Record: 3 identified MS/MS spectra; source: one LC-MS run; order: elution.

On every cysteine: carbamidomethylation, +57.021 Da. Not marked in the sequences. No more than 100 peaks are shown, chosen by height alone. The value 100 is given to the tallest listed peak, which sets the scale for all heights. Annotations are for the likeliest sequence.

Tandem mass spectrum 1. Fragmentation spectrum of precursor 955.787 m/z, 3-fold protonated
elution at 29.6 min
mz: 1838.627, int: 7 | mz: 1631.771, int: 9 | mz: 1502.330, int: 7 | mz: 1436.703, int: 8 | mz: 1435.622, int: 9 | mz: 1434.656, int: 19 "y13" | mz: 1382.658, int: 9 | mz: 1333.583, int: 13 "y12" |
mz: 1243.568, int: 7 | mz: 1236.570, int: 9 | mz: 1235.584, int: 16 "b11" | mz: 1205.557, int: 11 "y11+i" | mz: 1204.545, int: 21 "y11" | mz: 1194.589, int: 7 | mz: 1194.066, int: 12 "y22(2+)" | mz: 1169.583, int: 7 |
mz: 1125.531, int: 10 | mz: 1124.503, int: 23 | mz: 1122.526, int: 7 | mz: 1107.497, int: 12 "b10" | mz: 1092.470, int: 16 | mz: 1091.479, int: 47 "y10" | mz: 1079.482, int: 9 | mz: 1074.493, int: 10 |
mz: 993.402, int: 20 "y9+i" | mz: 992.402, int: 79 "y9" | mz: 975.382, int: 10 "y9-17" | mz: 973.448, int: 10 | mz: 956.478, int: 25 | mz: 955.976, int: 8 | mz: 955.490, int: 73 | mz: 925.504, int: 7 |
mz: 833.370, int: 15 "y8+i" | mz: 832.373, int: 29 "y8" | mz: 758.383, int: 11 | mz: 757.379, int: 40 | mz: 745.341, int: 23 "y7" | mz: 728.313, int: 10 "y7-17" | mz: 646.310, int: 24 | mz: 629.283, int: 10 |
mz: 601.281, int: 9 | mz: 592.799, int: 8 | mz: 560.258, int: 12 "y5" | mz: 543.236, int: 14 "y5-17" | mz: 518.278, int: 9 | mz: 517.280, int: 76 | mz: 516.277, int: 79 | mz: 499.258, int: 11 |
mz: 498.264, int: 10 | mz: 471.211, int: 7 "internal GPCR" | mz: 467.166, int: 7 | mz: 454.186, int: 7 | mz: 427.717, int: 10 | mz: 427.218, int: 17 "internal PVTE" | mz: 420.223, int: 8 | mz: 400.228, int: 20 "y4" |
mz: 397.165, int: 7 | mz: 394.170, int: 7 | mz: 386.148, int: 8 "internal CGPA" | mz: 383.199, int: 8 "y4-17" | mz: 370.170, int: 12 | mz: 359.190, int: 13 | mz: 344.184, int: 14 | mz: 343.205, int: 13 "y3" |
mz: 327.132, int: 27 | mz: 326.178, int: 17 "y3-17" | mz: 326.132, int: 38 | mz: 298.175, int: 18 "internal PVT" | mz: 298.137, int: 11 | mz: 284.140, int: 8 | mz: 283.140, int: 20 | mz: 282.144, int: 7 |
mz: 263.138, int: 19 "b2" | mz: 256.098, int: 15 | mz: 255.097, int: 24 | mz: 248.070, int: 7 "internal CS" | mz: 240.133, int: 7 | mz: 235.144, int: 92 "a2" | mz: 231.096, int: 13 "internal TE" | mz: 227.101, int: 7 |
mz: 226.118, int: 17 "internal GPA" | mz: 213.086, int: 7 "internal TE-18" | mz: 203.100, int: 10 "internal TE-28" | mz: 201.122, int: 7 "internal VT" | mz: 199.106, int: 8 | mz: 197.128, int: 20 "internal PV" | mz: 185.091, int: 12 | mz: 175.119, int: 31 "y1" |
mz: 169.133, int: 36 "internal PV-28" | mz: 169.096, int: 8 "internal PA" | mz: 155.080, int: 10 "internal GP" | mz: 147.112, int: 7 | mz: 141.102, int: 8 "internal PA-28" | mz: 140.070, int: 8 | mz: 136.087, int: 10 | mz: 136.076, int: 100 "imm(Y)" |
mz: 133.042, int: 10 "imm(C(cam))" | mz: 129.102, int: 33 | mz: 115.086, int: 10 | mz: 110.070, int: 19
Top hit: YVTDGPCRSAKPVTELVCSGQCGPAR
Match probability: 0.99
Other contenders: -
Molecular formula: C118H193N37O40S3 | Share of listed intensity explained: 49% | Order not shown by the fragments: Y1-V2, T3-D4, G5-A10, P12-V13, G20-Q21, P24-A25

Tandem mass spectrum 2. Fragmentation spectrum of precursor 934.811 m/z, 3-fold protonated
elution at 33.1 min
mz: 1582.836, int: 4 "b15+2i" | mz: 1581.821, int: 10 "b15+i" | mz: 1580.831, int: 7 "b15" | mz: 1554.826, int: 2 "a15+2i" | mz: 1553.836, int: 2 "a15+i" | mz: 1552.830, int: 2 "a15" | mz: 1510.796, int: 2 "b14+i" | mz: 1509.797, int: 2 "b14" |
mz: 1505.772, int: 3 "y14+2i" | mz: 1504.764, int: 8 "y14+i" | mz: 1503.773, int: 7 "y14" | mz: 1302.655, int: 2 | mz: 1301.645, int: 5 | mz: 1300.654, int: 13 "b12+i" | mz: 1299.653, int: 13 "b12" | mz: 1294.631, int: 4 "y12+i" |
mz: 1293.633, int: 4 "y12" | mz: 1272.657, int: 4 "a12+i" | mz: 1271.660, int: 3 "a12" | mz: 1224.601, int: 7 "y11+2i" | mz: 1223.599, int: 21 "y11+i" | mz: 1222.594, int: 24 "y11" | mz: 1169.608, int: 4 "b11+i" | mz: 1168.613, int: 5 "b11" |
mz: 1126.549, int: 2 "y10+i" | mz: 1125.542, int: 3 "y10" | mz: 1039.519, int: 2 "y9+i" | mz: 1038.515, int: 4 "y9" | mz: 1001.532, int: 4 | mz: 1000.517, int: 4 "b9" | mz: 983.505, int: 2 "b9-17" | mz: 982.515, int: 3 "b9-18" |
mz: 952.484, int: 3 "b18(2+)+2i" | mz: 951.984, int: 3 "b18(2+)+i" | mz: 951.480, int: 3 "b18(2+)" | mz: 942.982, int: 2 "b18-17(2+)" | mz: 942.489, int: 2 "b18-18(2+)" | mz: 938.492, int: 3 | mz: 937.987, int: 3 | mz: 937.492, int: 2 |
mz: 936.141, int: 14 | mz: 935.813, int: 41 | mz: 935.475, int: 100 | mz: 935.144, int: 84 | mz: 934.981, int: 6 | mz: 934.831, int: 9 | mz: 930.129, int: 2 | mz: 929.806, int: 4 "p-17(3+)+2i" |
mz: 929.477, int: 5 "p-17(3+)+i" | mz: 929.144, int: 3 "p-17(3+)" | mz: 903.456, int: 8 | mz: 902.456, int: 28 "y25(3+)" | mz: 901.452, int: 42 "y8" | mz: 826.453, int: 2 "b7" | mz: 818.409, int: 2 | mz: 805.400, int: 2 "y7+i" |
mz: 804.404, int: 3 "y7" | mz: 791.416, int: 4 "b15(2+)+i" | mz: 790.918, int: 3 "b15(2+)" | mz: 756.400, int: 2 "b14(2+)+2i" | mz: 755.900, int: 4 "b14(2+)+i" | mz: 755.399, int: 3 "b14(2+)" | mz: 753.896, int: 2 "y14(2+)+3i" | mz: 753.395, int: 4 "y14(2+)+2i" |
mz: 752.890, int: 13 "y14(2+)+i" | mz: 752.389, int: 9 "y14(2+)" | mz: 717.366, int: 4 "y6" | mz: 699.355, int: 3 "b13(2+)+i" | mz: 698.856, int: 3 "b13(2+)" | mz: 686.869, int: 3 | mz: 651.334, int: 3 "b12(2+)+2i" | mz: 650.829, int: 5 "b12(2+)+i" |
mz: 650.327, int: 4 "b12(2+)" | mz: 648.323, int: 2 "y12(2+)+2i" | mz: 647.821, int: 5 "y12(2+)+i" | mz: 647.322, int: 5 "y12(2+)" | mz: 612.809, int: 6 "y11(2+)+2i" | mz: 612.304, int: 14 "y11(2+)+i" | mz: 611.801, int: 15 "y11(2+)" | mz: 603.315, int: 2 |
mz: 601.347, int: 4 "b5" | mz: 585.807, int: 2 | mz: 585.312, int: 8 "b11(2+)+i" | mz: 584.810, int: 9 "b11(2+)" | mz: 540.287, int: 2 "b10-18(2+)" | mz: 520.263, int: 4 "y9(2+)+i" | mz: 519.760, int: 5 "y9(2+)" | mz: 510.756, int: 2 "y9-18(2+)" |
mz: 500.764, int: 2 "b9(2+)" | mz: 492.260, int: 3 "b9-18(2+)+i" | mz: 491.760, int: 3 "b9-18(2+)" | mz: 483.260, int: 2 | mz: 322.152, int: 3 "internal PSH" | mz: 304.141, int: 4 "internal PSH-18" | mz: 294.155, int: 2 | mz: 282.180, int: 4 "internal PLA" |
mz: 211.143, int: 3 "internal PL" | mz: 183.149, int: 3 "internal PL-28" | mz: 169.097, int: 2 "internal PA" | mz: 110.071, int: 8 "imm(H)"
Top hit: PRVFTPQSSPAMPLAPSHPSPYQGPR
Match probability: 0.99
Other contenders: -
Molecular formula: C126H192N36O35S | Share of listed intensity explained: 61% | Order not shown by the fragments: R2-T5, P6-Q7, P10-A11, P21-R26

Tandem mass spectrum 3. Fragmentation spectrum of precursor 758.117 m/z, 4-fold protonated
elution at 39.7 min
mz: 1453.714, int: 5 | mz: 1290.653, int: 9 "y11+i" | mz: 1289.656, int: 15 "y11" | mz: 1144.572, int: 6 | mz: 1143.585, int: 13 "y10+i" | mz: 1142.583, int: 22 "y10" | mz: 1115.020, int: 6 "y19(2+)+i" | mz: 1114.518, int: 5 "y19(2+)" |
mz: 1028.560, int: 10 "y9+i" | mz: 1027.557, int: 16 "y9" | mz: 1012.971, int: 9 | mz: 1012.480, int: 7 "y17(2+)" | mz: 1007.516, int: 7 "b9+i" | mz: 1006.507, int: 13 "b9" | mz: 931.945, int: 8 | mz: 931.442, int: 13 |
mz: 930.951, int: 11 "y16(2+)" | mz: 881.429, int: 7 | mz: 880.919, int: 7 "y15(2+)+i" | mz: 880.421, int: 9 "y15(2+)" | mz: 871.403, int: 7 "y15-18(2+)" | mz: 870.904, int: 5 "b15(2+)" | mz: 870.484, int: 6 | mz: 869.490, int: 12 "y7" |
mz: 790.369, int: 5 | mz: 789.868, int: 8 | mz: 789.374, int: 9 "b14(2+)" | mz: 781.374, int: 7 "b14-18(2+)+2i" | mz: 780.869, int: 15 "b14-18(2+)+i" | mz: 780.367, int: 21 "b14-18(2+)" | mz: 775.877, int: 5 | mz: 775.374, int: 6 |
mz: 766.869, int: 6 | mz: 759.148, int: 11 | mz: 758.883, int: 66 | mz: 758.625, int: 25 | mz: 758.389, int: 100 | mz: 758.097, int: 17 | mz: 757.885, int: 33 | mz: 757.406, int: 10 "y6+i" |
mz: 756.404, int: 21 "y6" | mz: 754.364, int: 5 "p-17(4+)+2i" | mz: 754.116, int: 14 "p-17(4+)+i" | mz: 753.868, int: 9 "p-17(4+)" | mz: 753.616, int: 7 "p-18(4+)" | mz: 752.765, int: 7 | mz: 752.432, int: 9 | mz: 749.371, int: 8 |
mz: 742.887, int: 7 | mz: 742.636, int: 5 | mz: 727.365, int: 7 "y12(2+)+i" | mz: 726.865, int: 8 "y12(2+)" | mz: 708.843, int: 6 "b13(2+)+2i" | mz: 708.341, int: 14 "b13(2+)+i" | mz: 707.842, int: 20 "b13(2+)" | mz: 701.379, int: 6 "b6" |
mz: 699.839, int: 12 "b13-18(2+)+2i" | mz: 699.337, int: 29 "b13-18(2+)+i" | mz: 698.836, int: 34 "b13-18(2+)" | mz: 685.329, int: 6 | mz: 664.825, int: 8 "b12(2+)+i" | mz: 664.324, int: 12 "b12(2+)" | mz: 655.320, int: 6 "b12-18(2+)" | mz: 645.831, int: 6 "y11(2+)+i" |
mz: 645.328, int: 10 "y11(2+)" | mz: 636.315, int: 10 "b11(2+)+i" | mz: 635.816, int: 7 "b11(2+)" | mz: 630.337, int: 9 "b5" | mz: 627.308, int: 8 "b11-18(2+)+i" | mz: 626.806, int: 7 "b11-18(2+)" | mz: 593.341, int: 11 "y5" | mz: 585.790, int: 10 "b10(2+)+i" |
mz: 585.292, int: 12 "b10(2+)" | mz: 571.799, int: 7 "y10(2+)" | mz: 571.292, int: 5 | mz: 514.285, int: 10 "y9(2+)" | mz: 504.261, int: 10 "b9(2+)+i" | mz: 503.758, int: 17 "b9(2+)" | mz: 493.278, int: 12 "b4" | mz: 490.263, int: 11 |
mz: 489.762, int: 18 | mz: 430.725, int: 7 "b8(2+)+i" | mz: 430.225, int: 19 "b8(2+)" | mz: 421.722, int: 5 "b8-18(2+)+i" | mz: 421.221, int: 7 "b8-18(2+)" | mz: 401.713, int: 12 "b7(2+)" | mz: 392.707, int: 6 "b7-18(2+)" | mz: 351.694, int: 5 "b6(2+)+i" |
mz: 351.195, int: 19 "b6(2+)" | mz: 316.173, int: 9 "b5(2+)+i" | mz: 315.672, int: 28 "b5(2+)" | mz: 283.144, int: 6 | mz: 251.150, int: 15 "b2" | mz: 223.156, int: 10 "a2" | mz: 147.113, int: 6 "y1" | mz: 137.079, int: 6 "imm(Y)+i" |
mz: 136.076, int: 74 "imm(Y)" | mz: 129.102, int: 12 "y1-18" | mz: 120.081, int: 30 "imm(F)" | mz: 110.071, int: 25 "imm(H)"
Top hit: HLIEHATGFYTGSYYFDGTLYNKGFK
Match probability: 0.99
Other contenders: -
Molecular formula: C144H197N33O40 | Share of listed intensity explained: 68% | Order not shown by the fragments: H1-L2, I3-E4, G18-T19, N22-F25

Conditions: Sample details: run type: standard. The fragmentation method was HCD. The peptides are synthetic standards.